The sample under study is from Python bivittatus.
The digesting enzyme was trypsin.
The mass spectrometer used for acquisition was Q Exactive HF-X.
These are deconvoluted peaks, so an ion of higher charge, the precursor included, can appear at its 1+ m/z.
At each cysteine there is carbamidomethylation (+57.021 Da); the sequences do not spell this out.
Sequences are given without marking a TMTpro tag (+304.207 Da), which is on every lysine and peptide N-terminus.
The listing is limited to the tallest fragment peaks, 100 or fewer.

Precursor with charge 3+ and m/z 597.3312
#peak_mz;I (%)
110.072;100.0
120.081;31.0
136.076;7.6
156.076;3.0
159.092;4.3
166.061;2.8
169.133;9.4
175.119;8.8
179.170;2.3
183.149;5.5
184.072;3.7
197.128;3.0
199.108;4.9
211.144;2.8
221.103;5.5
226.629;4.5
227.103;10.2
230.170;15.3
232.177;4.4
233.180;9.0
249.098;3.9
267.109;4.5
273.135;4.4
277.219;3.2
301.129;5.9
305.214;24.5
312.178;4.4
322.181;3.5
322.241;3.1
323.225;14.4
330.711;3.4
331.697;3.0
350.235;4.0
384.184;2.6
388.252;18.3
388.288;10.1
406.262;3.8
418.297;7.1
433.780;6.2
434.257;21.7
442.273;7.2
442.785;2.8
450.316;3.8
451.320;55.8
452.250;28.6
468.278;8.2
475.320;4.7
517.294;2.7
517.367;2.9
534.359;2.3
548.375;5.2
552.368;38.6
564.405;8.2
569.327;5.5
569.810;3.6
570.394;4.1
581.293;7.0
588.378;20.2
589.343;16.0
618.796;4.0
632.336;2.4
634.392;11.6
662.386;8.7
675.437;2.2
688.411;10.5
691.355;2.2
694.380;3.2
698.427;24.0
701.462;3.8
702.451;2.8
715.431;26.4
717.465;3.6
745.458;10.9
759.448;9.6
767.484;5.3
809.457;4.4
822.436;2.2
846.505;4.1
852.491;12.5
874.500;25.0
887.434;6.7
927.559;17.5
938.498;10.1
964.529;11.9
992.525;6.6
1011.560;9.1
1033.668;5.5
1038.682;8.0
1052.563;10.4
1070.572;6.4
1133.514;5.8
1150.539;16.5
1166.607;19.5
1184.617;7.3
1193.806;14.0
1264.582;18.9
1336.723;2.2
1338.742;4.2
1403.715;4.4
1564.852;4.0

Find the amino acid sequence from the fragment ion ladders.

With a charge of 3+, the precursor at m/z 597.3312 amounts to 1788.972 Da as a neutral molecule.

y ions, from the C-terminus, starting at water plus a proton (19.018):
y1 451.320: +432.302 = K(+304.21)
y2 552.368: +101.048 = T
y3 715.431: +163.063 = Y
y4 852.491: +137.060 = H
y 1338.742: +486.251 = a gap, not read here
Gap between the last y ion and the whole peptide (MH+): 451.24 = M(+15.99) with the terminal +304.21

b ions: N-terminus first, starting mass one proton (1.007):
b1 452.250: +451.243 = M(+15.99) with the terminal +304.21
b3 662.386: +210.136 = a gap that may be L/I + P (this step gives no order)
b4 809.457: +147.071 = F
b5 938.498: +129.041 = E

Result: M[+15.9949]<210.136>FEHYTK, incomplete where a mass is shown.

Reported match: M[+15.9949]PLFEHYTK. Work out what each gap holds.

The gap of 210.136 is PL, calculated 210.137.
Total: 1788.973 Da calculated, 1788.972 Da from the precursor.

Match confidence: confident, 99%
Annotated peaks:
110.072 imm(H)
451.320 y1+
552.368 y2+
120.081 imm(F)
452.250 b1+
715.431 y3+
874.500 b5-CH4SO+
305.214 whole tag
852.491 y4+
634.392 a3+
745.458 b4-CH4SO+
938.498 b5+
1011.560 b6-CH4SO+
662.386 b3+
136.076 imm(Y)
809.457 b4+
1338.742 y8+
534.359 y2-H2O+